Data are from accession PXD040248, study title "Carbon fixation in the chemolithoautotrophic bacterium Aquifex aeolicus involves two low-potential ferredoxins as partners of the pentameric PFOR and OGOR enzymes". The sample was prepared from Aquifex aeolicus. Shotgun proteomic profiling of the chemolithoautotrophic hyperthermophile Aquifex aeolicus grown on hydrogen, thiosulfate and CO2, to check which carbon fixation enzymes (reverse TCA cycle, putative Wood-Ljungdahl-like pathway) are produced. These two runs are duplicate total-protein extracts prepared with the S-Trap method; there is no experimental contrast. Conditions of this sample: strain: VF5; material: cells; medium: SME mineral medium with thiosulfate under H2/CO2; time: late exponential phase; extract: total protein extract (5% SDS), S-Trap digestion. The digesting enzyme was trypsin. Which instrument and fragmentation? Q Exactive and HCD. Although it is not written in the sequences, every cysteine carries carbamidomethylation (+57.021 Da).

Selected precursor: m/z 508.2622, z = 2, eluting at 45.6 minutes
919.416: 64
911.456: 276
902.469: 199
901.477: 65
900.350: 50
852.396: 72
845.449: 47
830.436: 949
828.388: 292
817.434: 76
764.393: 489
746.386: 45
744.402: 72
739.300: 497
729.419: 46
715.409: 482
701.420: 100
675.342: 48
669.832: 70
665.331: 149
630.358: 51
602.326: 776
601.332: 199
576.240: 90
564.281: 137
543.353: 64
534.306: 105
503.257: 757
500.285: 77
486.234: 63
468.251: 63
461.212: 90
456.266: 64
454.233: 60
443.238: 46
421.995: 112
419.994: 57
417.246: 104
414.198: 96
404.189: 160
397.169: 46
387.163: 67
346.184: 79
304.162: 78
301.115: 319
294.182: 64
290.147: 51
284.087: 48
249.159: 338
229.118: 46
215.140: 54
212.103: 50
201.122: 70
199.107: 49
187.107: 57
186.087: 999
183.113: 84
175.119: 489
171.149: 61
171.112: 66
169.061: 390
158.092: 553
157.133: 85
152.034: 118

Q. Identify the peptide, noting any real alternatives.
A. NADLVVNDR [near certain]

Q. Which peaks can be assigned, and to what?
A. {"158.092": "a2", "169.061": "b2-NH3", "175.119": "y1", "186.087": "b2", "201.122": "DL-CO internal", "229.118": "DL internal", "284.087": "b3-NH3", "290.147": "y2", "301.115": "b3", "387.163": "y3-NH3", "397.169": "b4-NH3", "404.189": "y3", "414.198": "b4", "486.234": "y4-NH3", "503.257": "y4", "602.326": "y5", "715.409": "y6", "830.436": "y7", "901.477": "y8"}

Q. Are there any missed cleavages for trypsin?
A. The peptide contains none.

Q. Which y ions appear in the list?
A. y1, y2, y3, y4, y5, y6, y7 and y8.

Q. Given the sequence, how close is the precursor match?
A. The error is +0.4 ppm relative to the theoretical m/z of 508.2620.

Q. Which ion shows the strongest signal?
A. That's b2 at m/z 186.087, in other words the first 2 residues (NA), charge 1+.